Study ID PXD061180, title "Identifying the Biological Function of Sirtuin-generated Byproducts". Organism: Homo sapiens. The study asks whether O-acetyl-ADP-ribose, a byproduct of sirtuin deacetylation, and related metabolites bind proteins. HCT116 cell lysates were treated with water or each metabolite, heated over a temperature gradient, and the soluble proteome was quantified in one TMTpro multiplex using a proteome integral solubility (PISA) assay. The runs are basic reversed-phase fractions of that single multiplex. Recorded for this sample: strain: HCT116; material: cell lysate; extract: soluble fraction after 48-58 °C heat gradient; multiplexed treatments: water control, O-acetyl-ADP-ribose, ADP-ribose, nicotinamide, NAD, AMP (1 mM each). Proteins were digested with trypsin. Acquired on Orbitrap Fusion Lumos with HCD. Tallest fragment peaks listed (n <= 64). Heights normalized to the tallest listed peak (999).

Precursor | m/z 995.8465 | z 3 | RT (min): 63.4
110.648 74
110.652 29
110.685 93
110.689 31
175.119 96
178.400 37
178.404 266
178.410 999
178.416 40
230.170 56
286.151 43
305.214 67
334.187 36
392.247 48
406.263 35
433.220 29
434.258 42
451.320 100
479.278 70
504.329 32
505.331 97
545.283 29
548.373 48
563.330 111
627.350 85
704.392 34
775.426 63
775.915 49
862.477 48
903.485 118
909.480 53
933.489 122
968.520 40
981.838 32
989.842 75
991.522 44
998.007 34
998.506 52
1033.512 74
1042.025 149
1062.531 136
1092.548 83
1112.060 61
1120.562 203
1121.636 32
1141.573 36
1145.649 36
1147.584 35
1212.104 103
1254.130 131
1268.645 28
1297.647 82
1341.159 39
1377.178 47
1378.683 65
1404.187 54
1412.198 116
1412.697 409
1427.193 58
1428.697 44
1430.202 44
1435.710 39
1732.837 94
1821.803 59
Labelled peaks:
  175.12 y_1+ +R
  563.33 y_4+ +LFQ
  862.48 y_7+ +VAE
  991.52 y_8+ +E
  1120.56 y_9+ +E
  1435.71 y_12+ +LSD
  1732.84 y_15+ +PAE
  1042.03 y_18++ +PPR
  1141.57 y_20++ +AQ
  1254.13 y_22++ +PQ
  1297.65 y_23++ +S
  392.25 b_1+ +(+304.21)-S
  479.28 b_2+ +S
  704.39 b_4+ +PQ
  775.43 b_5+ +A
  903.49 b_6+ +Q
  627.35 b_9++ +PPR
  775.92 b_12++ +PAE
  933.49 b_15++ +LSD
  998.01 b_16++ +E
  1062.53 b_17++ +E
  1112.06 b_18++ +V
  1147.58 b_19++ +A
  1212.10 b_20++ +E
  1268.65 b_21++ +L
  286.15 y_2-NH3+
  433.22 y_3-NH3+
  1033.51 y_18-NH3++
  989.84 parent-H2O+++
  305.21 cleaved tag
  998.51 b_16++ isotope
ID: (+304.21)-SSPQAQPPRPAELSDEEVAELFQR, 0.99
Modifications: a TMTpro tag on the N-terminus; Theoretical neutral mass: 2984.5164 Da; Precursor mass error: +0.4 ppm; Intensity explained: 42%; Bonds covered: 15 of 23; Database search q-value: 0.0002; Protein: GRIP1-associated protein 1 (GRIPAP1, Q4V328); Precursor neutral mass: 2984.518 Da; Cleavage: one end was not made by the enzyme